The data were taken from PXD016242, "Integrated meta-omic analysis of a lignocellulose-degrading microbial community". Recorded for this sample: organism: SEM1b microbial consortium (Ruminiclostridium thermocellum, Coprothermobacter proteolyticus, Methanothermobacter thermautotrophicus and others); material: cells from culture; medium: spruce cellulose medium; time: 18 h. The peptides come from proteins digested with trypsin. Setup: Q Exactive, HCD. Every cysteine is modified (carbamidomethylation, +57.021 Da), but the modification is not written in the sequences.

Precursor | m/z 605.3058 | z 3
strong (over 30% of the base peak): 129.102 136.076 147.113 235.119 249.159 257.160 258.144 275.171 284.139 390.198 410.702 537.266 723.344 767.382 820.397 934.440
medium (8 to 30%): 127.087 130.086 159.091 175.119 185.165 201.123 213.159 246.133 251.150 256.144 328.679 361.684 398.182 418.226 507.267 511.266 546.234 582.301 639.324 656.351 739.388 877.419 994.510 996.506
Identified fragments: y(1) +K (147.113), y(2) +Q (275.171), y(3) +D (390.198), y(4) +F (537.266), y(5) +W (723.344), y(6) +P (820.397), y(6)++ (410.702), y(7) +G (877.419), y(8) +G (934.440), b(3) +YPH (398.182), b(4) +L (511.266), b(5) +A (582.301), b(6) +G (639.324), b(7) +Q (767.382), b(10) +LGG (994.510), y(1)-H2O (129.102), y(1)-NH3 (130.086), y(2)-H2O (257.160), y(2)-NH3 (258.144), a(7) (739.388), int PH (235.119), int HL (251.150), int PW-CO (256.144), int PW (284.139), int PWFD (546.234), imm. Y (136.076), imm. W (159.091)
Best match: YPHLAGQLGGPWFDQK 0.99
Mods: none; Formula: C86H120N22O22; Precursor mass error: +0.4 ppm; Protein: Hydroxylamine reductase (hcp, O27502); Protein positions: 166-181; Residues the ladder does not order: Y1-H3